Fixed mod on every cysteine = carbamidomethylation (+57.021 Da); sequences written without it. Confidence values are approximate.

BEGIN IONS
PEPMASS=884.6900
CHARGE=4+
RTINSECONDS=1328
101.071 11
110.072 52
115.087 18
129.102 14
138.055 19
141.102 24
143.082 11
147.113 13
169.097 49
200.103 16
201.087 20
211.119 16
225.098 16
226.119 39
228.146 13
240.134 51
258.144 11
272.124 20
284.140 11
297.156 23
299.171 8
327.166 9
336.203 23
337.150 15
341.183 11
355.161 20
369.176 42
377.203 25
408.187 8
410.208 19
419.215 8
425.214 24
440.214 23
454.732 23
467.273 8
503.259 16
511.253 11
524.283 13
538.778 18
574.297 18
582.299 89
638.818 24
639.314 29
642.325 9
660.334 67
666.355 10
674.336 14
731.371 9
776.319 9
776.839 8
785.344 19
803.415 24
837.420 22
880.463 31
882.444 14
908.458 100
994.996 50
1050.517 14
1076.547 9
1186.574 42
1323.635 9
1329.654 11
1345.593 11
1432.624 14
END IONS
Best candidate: ARPAADPTGAPAAEAAQPQAQVAAHPEQTAPWTEK with an M+1 precursor
Reliability: 0.90
Intensity explained: 88%; From protein: Perilipin-4 (PLIN4, Q96Q06); Protein positions: 45-79; Protein's organism: Homo sapiens; Precursor neutral mass: 3534.731 Da (M+1 peak)
Identified fragments: 147.11 is y1, 377.20 is y3, 660.33 is y5, 731.37 is y6, 1186.57 is y10, 1323.64 is y11, 882.44 is y16++, 995.00 is y18++, 228.15 is b2, 467.27 is b5, 582.30 is b6, 837.42 is b9, 419.22 is b9++, 908.46 is b10, 454.73 is b10++, 503.26 is b11++, 1076.55 is b12, 538.78 is b12++, 574.30 is b13++, 638.82 is b14++, 674.34 is b15++, 129.10 is y1-H2O, 258.14 is y2-H2O, 642.33 is y5-H2O, 1050.52 is y19-NH3++, 211.12 is b2-NH3, 410.21 is b9-H2O++, 1329.65 is b15-H2O, 880.46 is a10, 115.09 is int AA-CO, 141.10 is int PA-CO, 143.08 is int AA, 169.10 is int PA, 200.10 is int AQ, 201.09 is int AE, 226.12 is int QP, 240.13 is int PAA, 272.12 is int AAE, 284.14 is int PW, 297.16 is int AQP, 299.17 is int AQV, 327.17 is int PTGA, 337.15 is int PEQ-H2O, 355.16 is int PEQ, 369.18 is int PAAE, 425.21 is int AQPQ, 440.21 is int PAAEA, 511.25 is int PAAEAA, 524.28 is int PQAQV, 101.07 is immonium Q, 110.07 is immonium H, 639.31 is b14++ iso1

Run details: The sample comes from Homo sapiens. Sample conditions: material: breast tissue section, tumor-distant; clinical group: breast adenocarcinoma; method: label-free LC-MS/MS, Q Exactive. Digestion: trypsin. The spectra were recorded with HCD fragmentation.